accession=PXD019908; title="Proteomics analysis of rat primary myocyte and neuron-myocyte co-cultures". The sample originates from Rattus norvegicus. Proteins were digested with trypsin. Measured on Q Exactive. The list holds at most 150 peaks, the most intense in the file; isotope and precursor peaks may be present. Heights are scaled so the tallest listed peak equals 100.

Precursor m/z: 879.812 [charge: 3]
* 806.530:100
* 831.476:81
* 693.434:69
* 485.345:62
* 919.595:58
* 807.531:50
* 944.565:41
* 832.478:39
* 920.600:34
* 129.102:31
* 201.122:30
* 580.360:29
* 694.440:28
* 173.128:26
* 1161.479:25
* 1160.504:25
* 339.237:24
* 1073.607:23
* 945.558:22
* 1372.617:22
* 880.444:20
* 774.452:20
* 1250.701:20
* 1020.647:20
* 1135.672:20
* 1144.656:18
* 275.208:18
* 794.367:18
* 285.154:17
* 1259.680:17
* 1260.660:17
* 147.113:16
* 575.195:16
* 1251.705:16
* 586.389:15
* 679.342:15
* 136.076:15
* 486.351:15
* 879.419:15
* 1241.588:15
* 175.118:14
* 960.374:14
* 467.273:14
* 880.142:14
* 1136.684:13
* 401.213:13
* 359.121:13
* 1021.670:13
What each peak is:
- 147.11: y(1) +K
- 275.21: y(2) +K
- 485.35: y(4) +PL
- 586.39: y(5) +T
- 774.45: y(7) +GM
- 831.48: y(8) +G
- 944.57: y(9) +L
- 1073.61: y(10) +E
- 1144.66: y(11) +A
- 1259.68: y(12) +D
- 467.27: b(4)
- 580.36: b(5) +L
- 693.43: b(6) +L
- 806.53: b(7) +L
- 919.60: b(8) +L
- 1020.65: b(9) +T
- 1135.67: b(10) +D
- 1250.70: b(11) +D
- 129.10: y(1)-H2O
- 339.24: PLK internal
- 359.12: DDQ internal
- 486.35: y(4) M+1
- 694.44: b(6) M+1
- 807.53: b(7) M+1
- 832.48: y(8) M+1
- 920.60: b(8) M+1
- 1136.68: b(10) M+1
- 1251.71: b(11) M+1
Peptide: RPNVLLLLTDDQDAELGGMTPLKK - 99%
PTMs: none
Share of listed intensity explained: 71%
Backbone bonds with an ion: 18 of 23
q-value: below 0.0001
Stretches of unproven order: R1-V4, G18-M19, P21-L22